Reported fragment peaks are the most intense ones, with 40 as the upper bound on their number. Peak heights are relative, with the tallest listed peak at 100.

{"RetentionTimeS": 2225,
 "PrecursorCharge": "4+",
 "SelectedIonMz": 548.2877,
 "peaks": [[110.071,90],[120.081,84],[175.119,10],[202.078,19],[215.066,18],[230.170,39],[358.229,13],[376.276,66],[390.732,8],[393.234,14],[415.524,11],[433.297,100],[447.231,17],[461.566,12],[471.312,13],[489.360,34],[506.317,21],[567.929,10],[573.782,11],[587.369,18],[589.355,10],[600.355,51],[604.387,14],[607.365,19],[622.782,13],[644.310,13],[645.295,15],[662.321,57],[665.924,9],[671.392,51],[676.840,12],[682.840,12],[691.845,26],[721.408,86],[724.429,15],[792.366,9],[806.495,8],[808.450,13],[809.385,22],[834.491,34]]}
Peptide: (tmt)-QLEAHPWDALSADLK(tmt) + a calcium ion in place of two protons (+37.947 Da) (site open)
Assignment confidence: high, 90%
Precursor neutral mass: 2189.122 Da
Assignments: 376.276 = y_1, 489.360 = y_2, 604.387 = y_3, 691.845 = y_10 2+, 358.229 = b_1, 471.312 = b_2, 600.355 = b_3, 671.392 = b_4, 808.450 = b_5, 622.782 = b_8 2+, 682.840 = y_10-H2O 2+, 110.071 = immonium H, 230.170 = cleaved tag

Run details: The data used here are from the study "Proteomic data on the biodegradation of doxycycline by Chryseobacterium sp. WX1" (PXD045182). Species of origin: Chryseobacterium sp. P567. Recorded for this sample: strain: WX1; material: cells; time: 24 h; medium: doxycycline degradation medium. Protein digestion was performed with trypsin. Setup: Orbitrap Exploris 480, HCD.